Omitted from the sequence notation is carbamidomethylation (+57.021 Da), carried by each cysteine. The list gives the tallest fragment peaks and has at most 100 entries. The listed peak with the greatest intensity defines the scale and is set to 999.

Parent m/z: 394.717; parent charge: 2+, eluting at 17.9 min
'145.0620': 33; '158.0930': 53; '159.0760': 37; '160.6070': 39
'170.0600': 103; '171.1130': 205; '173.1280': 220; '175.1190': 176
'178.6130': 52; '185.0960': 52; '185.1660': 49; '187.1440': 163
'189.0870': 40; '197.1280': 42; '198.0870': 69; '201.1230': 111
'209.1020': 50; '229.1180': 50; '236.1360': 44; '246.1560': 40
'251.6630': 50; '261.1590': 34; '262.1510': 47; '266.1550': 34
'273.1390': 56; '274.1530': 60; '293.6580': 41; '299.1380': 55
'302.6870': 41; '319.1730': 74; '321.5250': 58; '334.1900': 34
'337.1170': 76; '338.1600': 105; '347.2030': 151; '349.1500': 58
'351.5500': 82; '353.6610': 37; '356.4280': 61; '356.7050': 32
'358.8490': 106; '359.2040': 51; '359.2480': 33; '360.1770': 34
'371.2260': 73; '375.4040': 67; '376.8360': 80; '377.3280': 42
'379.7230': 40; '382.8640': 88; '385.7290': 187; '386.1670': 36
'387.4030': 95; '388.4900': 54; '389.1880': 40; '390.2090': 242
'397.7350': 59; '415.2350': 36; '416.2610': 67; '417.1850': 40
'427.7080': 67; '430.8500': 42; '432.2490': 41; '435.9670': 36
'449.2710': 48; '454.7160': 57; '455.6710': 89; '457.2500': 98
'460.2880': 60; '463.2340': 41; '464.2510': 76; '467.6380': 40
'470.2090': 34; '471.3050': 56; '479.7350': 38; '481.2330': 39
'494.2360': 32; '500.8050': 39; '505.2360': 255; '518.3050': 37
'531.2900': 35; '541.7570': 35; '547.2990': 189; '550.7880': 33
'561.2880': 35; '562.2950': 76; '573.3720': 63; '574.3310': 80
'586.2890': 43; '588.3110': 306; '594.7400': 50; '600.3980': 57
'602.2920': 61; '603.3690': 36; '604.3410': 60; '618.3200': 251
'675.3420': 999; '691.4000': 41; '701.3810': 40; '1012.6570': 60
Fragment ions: y1 +R at 175.1190, y2 +S at 262.1510, y3 +G at 319.1730, y4 +A at 390.2090, y5 +D at 505.2360, y6 +L at 618.3200, y7 +G at 675.3420, b2 +IG at 171.1130, y1-NH3 at 158.0930
Possible peptides:
* IGLDAGSR (99%)
Formula: C32H57N11O12 | Calculated monoisotopic mass: 787.4188 Da | Share of listed intensity explained: 29% | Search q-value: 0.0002 | Protein match: AP2 domain transcription factor AP2VIIa-2 (AP2VIIA2, A0A125YS32) | Species: Toxoplasma gondii | Residues the ladder does not order: none

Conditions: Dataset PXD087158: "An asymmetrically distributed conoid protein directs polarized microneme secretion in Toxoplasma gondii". Taxonomy: Toxoplasma gondii ME49. The proteins underwent trypsin digestion.